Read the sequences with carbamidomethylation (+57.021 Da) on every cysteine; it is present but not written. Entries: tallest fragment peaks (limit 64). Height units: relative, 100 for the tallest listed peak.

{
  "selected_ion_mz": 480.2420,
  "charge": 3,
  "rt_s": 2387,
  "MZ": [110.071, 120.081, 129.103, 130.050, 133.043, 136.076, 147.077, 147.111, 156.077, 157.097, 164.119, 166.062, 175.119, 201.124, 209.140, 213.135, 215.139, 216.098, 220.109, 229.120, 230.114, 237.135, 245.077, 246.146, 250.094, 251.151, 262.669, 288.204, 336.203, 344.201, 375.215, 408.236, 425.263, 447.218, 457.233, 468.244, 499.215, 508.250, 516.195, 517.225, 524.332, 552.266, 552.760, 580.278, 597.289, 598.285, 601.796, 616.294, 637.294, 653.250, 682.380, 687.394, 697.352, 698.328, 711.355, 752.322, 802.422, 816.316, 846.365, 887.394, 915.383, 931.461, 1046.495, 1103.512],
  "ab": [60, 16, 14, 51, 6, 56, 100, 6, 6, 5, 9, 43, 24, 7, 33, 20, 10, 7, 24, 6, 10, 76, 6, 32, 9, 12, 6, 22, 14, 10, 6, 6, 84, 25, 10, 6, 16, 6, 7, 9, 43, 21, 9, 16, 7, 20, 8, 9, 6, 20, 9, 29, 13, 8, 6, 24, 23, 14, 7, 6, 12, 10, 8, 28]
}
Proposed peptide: VHVGDEDYVHLR
Reliability: almost certain
Molecular formula: C63H95N19O20; Precursor mass error: +2.8 ppm; Explained intensity: 56%; Cleavages seen: 11 of 11; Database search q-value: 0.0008; Neutral mass: 1437.704 Da
Fragment annotation: y1 at 175.119, y2 at 288.204, y3 at 425.263, y3++ at 213.135, y4 at 524.332, y4++ at 262.669, y5 at 687.394, y5++ at 344.201, y6 at 802.422, y7 at 931.461, y8 at 1046.495, y9 at 1103.512, y10++ at 601.796, y11+++ at 447.218, b2 at 237.135, b3 at 336.203, b5 at 508.250, b6 at 637.294, b7 at 752.322, b8 at 915.383, y3-NH3 at 408.236, y7-H2O++ at 457.233, b4-H2O at 375.215, a2 at 209.140, a8 at 887.394, internal VG-CO at 129.103, internal VG at 157.097, internal DE at 245.077, internal HL at 251.151, H immonium at 110.071, Y immonium at 136.076

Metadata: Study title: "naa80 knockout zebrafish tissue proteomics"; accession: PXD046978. The sample was prepared from Danio rerio. Conditions of this sample: material: gut; genotype: wild type. Digestion was done with trypsin. Mass spectrometer: Orbitrap Exploris 480. Fragmentation method: HCD.